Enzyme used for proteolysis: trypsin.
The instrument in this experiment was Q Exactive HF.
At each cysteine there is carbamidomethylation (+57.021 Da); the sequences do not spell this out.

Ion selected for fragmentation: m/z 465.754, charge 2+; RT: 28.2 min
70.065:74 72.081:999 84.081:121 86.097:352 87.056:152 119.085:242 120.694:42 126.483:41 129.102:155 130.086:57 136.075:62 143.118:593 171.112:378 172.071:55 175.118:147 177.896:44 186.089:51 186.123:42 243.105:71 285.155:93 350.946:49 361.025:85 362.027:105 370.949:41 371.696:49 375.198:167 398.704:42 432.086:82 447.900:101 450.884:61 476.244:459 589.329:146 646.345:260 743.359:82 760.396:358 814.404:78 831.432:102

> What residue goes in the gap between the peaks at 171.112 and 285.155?
Between the peaks lies a gap of 114.043, matching asparagine (N), for which the residue mass is 114.043.

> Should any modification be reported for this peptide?
None to report.

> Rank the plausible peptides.
VANGLTAER - almost certain

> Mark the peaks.
72.08 (immonium V), 86.10 (immonium L/I), 87.06 (immonium N), 143.12 (a2), 171.11 (b2), 172.07 (internal NG), 175.12 (y1), 186.09 (internal AN), 285.16 (b3), 371.70 (y7-H2O^2), 375.20 (y3), 476.24 (y4), 589.33 (y5), 646.35 (y6), 743.36 (y7-NH3), 760.40 (y7), 814.40 (y8-NH3), 831.43 (y8)

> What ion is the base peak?
m/z 72.081 is due to immonium V, that is, the immonium ion of valine.